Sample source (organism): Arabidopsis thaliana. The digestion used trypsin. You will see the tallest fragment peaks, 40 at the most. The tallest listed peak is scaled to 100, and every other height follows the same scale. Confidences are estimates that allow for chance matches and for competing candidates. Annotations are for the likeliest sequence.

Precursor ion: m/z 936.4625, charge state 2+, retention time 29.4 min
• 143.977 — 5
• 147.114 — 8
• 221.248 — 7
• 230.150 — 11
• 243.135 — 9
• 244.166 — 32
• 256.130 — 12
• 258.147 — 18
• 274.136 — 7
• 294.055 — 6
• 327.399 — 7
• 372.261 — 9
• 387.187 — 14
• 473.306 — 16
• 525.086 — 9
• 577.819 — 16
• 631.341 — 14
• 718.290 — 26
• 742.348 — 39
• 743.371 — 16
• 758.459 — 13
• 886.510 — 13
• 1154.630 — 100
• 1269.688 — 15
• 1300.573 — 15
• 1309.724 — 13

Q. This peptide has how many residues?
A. A total of 18 residues.

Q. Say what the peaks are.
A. y1 +K = 147.114, y2 +P = 244.166, y3 +K = 372.261, y4 +T = 473.306, y6 +WV = 758.459, y8 +GA = 886.510, y11 +PNG = 1154.630, y11 2+ = 577.819, y14 2+ +TDD = 743.371, b3 +SGL = 258.147, b4 +E = 387.187, b7 +TDD = 718.290, a3 = 230.150, internal-LE = 243.135

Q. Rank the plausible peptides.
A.
* SGLETDDPNGGAWVTKPK - confident, 99%

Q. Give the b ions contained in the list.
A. b3, b4 and b7.

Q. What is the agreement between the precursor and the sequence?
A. The calculated value is m/z 936.4603, and the resulting error is +2.3 ppm.